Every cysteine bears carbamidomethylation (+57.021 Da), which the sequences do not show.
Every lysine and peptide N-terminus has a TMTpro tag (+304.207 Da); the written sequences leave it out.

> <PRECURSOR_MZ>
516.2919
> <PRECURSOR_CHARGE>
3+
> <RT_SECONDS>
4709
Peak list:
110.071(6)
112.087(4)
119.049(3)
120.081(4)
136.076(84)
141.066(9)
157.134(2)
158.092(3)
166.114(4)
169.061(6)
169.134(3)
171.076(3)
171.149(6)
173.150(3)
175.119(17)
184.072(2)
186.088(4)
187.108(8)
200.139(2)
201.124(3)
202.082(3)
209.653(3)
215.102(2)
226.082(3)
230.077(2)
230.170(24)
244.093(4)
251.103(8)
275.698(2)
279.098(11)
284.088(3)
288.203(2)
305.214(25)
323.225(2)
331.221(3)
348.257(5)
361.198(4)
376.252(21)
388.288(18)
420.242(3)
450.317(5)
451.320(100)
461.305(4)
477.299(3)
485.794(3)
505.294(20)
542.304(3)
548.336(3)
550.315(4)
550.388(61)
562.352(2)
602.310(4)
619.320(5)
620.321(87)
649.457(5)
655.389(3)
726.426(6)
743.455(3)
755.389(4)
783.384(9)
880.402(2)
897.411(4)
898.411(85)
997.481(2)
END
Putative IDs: {"AEDYDVVK": "99%"}
Monoisotopic mass: 1545.8536 Da
Matched intensity: 73%
Backbone bonds with an ion: 7 of 7
Protein match: Rho-associated protein kinase 2 (ROCK2, O75116)
Position in protein: 89-96
Protein's organism: Homo sapiens
Neutral mass: 1545.854 Da
Peak labels:
mz,ion
451.320,y1
620.321,b3
898.411,b5
136.076,Imm-Y
550.388,y2
305.214,cleaved tag
376.252,b1
505.294,b2
279.098,DY internal
783.384,b4
251.103,DY-CO internal
187.108,DV-CO internal
348.257,a1
649.457,y3
755.389,a4
602.310,b3-H2O
477.299,a2
880.402,b5-H2O
215.102,DV internal
997.481,b6
275.698,y2++

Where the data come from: The biological material was derived from Homo sapiens. Proteins were subjected to digestion with trypsin. MS instrument: Orbitrap Exploris 480 | fragmentation: HCD.